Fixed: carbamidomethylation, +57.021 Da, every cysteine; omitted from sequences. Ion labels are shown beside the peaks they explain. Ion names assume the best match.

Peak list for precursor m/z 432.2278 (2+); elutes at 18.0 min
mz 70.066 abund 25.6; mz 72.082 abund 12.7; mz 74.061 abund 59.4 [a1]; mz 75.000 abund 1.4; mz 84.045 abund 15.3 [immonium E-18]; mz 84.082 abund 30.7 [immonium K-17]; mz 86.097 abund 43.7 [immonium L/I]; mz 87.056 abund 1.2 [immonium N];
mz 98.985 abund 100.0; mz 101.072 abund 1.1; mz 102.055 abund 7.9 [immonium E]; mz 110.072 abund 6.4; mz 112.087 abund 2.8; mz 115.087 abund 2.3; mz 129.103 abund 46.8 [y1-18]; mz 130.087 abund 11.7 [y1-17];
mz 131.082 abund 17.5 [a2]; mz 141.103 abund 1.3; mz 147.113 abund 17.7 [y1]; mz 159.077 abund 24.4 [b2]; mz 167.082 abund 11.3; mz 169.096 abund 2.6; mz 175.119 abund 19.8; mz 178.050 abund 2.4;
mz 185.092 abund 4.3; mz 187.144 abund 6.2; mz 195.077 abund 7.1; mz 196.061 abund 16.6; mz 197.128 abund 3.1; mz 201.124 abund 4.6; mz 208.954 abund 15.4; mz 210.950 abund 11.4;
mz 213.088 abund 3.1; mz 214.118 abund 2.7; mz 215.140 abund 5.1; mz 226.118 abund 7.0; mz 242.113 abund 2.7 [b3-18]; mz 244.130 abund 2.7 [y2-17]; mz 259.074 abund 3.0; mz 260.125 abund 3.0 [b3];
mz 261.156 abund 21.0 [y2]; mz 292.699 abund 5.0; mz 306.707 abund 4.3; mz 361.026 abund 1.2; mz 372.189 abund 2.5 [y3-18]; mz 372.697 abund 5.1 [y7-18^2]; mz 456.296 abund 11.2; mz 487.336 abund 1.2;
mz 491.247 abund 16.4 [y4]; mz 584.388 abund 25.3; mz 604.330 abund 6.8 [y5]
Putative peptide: TGTLTENK
Probability: 0.99
Modifications: none; Elemental formula: C35H62N10O15; Theoretical neutral mass: 862.4396 Da; Mass error: +1.7 ppm; Share of listed intensity explained: 51%; Cleavages seen: 5 of 7; Species: Leishmania mexicana; Residues whose order the peaks leave open: T1-G2, T5-E6

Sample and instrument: Source species: Leishmania mexicana MHOM/GT/2001/U1103. Recorded for this sample: run type: fraction series; time: promastigote stage; material: deflagellated cell bodies; extract: detergent-soluble (1% octylglucoside supernatant); fraction: gel slice 3. Proteins were cut into peptides with trypsin. Data were collected on Q Exactive.